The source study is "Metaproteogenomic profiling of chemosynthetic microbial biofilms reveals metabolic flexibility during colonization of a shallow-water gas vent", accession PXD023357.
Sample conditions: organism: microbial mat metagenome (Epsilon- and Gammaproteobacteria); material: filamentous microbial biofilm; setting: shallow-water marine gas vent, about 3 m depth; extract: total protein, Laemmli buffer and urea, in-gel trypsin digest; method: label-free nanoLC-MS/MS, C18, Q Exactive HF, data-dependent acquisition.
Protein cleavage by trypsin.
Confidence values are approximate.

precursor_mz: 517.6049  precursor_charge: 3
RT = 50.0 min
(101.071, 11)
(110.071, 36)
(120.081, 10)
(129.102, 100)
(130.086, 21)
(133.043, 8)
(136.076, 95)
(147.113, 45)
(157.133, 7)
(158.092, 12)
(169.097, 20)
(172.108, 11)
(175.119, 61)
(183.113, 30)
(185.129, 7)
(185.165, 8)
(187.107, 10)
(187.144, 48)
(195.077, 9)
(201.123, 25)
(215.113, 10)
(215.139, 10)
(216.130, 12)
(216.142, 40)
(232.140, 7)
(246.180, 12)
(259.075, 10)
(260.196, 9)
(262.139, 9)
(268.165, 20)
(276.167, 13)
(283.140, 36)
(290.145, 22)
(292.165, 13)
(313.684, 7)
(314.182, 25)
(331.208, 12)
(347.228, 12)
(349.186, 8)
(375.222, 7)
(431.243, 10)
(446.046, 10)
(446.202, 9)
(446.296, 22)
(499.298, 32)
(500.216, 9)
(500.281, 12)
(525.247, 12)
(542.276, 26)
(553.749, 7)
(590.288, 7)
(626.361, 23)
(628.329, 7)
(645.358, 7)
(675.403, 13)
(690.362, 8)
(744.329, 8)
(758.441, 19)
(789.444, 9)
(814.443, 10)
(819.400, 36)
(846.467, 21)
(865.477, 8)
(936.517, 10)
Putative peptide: KMPGQYGNTQVTVK
Posterior probability: 99%
Modified residues: none | Calculated monoisotopic mass: 1549.7923 Da | Matched intensity: 38% | Measured neutral mass: 1549.793 Da
Interpreted peaks:
101.07: imm Q
129.10: y1-H2O
130.09: y1-NH3
136.08: imm Y
147.11: y1
215.14: y4-NH3^2+
246.18: y2
283.14: int PGQ
347.23: y3
446.20: int PGQY
446.30: y4
525.25: b5-NH3
542.28: b5
675.40: y6
789.44: y7
846.47: y8